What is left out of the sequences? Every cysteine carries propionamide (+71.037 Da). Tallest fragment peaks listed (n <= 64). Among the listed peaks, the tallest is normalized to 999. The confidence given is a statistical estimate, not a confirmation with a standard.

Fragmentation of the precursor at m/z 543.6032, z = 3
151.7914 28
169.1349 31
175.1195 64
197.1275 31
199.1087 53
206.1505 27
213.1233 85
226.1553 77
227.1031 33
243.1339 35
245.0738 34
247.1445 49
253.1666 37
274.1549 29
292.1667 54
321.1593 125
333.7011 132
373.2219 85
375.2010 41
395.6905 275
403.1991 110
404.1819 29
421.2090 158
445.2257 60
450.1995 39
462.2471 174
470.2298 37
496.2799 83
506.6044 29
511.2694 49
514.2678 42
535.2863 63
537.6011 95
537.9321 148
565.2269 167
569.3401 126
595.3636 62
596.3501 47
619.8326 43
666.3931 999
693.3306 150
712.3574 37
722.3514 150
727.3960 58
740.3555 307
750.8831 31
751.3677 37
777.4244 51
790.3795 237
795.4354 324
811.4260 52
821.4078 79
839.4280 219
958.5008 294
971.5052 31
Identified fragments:
m/z 321.1593: y2
m/z 450.1995: y3
m/z 565.2269: y4
m/z 693.3306: y5
m/z 790.3795: y6
m/z 395.6905: y6++
m/z 445.2257: y7++
m/z 462.2471: y11+++
m/z 245.0738: b2
m/z 514.2678: b4
m/z 740.3555: b6
m/z 839.4280: b7
m/z 722.3514: b6-H2O
m/z 821.4078: b7-H2O
m/z 712.3574: a6
m/z 811.4260: a7
m/z 537.6011: prec-H2O+++
m/z 537.9321: prec-NH3+++
Rank 1: EDIRPEVPKDECK - 99%
Modified residues: only the fixed ones | Chemical formula: C68H113N19O25S | Mass error: +0.1 ppm | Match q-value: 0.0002 | Neutral mass: 1627.788 Da | Order not fixed by the main ion series: E1-D2, I3-R4, P5-E6, C12-K13
Further peaks fit a co-eluting peptide: KYEPPVPTR (2+), giving y1 175.1195, b2 292.1667, y3 373.2219, b3 421.2090, y5 569.3401, y6 666.3931, y7 795.4354, y8 958.5008

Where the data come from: Digestion protease: trypsin. The mass spectrometer used was Orbitrap Exploris 240, with HCD as the fragmentation method.